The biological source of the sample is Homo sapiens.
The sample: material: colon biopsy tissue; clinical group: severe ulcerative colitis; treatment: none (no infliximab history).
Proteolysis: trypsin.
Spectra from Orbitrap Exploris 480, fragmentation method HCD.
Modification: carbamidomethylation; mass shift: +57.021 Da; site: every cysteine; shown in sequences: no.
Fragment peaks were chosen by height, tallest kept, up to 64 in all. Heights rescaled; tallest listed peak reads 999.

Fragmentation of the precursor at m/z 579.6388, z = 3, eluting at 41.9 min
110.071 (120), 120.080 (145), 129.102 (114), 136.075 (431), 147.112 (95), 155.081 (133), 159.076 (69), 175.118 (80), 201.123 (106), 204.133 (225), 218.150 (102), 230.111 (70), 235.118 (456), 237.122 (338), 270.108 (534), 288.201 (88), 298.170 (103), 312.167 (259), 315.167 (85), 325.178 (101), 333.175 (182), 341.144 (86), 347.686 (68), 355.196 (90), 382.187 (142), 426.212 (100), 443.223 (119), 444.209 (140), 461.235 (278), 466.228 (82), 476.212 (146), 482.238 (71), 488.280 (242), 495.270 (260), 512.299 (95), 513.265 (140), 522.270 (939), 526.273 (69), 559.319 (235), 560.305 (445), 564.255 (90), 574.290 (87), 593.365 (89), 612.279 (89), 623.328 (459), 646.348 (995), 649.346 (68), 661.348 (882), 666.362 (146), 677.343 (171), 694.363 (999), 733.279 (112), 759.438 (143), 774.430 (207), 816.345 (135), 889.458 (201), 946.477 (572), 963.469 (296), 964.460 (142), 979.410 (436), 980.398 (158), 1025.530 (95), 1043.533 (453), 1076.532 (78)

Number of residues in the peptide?
The peptide is 16 residues long.

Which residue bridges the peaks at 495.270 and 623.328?
The separation is 128.058, consistent with glutamine (Q) at residue mass 128.059.

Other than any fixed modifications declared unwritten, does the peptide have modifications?
None to report.

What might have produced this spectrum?
PHFLQAPGDLTVQEGK [fairly confident, 90%]

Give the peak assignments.
147.112 y1, 204.133 y2, 333.175 y3, 461.235 y4, 560.305 y5, 661.348 y6, 774.430 y7, 889.458 y8, 946.477 y9, 1043.533 y10, 522.270 y10^2+, 235.118 b2, 382.187 b3, 495.270 b4, 623.328 b5, 312.167 b5^2+, 694.363 b6, 347.686 b6^2+, 963.469 b9, 482.238 b9^2+, 129.102 y1-H2O, 315.167 y3-H2O, 443.223 y4-H2O, 444.209 y4-NH3, 1025.530 y10-H2O, 513.265 y10-H2O^2+, 677.343 b6-NH3, 155.081 int. PG, 201.123 int. TV, 270.108 int. PGD, 341.144 int. APGD, 526.273 int. HFLQ, 110.071 imm H, 120.080 imm F

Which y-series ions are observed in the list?
y1, y2, y3, y4, y5, y6, y7, y8, y9 and y10.

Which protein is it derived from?
Palladin (PALLD, Q8WX93), residues 1135 to 1150.

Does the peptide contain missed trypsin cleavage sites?
Missed cleavages: none.